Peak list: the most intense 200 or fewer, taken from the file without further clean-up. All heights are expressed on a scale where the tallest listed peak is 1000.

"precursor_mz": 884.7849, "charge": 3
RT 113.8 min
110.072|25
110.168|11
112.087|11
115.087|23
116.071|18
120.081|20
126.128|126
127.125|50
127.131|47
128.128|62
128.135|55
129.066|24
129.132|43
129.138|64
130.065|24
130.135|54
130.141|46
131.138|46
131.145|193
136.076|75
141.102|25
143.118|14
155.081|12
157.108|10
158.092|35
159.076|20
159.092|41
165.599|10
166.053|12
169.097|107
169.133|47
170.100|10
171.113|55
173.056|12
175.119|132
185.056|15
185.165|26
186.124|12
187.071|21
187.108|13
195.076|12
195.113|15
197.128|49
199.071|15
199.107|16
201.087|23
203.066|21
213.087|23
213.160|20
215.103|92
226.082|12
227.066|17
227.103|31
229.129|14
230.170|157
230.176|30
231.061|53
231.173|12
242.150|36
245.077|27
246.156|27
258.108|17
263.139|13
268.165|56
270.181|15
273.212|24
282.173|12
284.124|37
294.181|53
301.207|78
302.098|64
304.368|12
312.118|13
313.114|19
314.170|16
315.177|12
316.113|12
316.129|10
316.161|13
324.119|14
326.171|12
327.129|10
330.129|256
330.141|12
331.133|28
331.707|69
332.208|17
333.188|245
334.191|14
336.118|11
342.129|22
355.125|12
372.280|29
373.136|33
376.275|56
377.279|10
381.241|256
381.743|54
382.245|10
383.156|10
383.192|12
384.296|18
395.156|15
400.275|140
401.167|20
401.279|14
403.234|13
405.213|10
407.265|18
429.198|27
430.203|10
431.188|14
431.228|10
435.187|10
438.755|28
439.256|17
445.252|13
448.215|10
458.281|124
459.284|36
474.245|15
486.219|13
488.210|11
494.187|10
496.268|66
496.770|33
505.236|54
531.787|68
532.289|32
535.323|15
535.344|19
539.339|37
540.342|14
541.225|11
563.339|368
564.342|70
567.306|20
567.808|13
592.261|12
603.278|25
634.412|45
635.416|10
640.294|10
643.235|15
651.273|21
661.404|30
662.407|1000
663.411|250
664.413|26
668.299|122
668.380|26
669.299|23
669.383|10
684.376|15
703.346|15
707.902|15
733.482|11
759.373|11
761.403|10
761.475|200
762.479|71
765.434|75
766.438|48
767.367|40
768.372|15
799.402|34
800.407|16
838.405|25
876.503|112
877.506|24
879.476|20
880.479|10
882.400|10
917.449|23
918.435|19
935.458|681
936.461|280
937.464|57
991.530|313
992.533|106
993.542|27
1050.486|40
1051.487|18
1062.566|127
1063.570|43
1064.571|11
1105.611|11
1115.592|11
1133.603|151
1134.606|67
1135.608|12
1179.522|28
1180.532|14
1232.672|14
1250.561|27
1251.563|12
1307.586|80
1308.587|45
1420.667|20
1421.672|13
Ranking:
#1 (+229.16)-AVYVVDDAAVLGAEDPAVYGDSAR - very high, 99%
Modified residues: a TMT 6/10/11-plex tag on the N-terminus
Elemental formula: C114[13C]4H183N28[15N]O40
Calculated monoisotopic mass: 2651.3282 Da
Precursor mass error: +1.8 ppm
Explained intensity: 79%
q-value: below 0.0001
Protein: Protein KTI12 homolog (KTI12, Q96EK9)
Location: 31-54
Protein's organism: Homo sapiens
Peak assignments:
112.087: imm(R-NH3)
126.128: tag reporter
127.125: tag reporter
127.131: tag reporter
128.128: tag reporter
128.135: tag reporter
129.066: int. GA
129.132: tag reporter
129.138: tag reporter
130.135: tag reporter
130.141: tag reporter
131.138: tag reporter
131.145: tag reporter
136.076: imm(Y)
141.102: int. PA-CO
143.118: int. AV-CO
157.108: y(1)-H2O
158.092: y(1)-NH3
159.076: int. SA
169.097: int. PA
170.100: int. PA iso1
171.113: int. AV
173.056: int. GD
175.119: y(1)
185.056: int. DS-H2O
185.165: int. VL-CO
187.071: int. DA
187.108: int. VD-CO
201.087: int. AE
203.066: int. DS
213.087: int. DP
213.160: int. VL
215.103: int. VD
227.066: int. ED-H2O
229.129: y(2)-NH3
230.170: cleaved tag
231.061: int. DD
231.173: cleaved tag iso1
242.150: int. AAV
245.077: int. ED
246.156: y(2)
258.108: int. DAA
263.139: int. VY
268.165: int. PAV
270.181: int. VLG
273.212: a(1)
284.124: int. DPA
301.207: b(1)
302.098: int. DDA
314.170: int. VVD
315.177: y(3)-H2O
316.113: int. AED
316.161: y(3)-NH3
324.119: int. EDP-H2O
330.129: int. VDD
331.133: int. VDD iso1
333.188: y(3)
334.191: y(3) iso1
336.118: int. YGD
342.129: int. EDP
372.280: a(2)
373.136: int. DDAA
383.192: int. DPAV
400.275: b(2)
401.167: int. VDDA
401.279: b(2) iso1
429.198: int. VVDD
430.203: y(4)-H2O
431.188: y(4)-NH3
431.228: int. PAVY
435.187: int. VYGD
448.215: y(4)
488.210: y(5)-NH3
505.236: y(5)
535.344: a(3)
563.339: b(3)
564.342: b(3) iso1
603.278: int. PAVYGD
634.412: a(4)
635.416: a(4) iso1
651.273: y(6)-NH3
662.407: b(4)
663.411: b(4) iso1
664.413: b(4) iso2
668.299: y(6)
669.299: y(6) iso1
733.482: a(5)
761.475: b(5)
762.479: b(5) iso1
767.367: y(7)
768.372: y(7) iso1
838.405: y(8)
876.503: b(6)
877.506: b(6) iso1
917.449: y(9)-H2O
918.435: y(9)-NH3
935.458: y(9)
936.461: y(9) iso1
937.464: y(9) iso2
991.530: b(7)
992.533: b(7) iso1
993.542: b(7) iso2
1050.486: y(10)
1051.487: y(10) iso1
1062.566: b(8)
1063.570: b(8) iso1
1064.571: b(8) iso2
1105.611: a(9)
1115.592: b(9)-H2O
1133.603: b(9)
1134.606: b(9) iso1
1135.608: b(9) iso2
1179.522: y(11)
1180.532: y(11) iso1
1232.672: b(10)
1250.561: y(12)
1251.563: y(12) iso1
1307.586: y(13)
1308.587: y(13) iso1
1420.667: y(14)
1421.672: y(14) iso1

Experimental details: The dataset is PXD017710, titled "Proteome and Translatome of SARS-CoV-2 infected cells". The biological source of the sample is Homo sapiens. Sample conditions: run type: fraction series; material: cells; fraction: 2. The sample was digested using trypsin. Data were collected with HCD fragmentation on Q Exactive HF.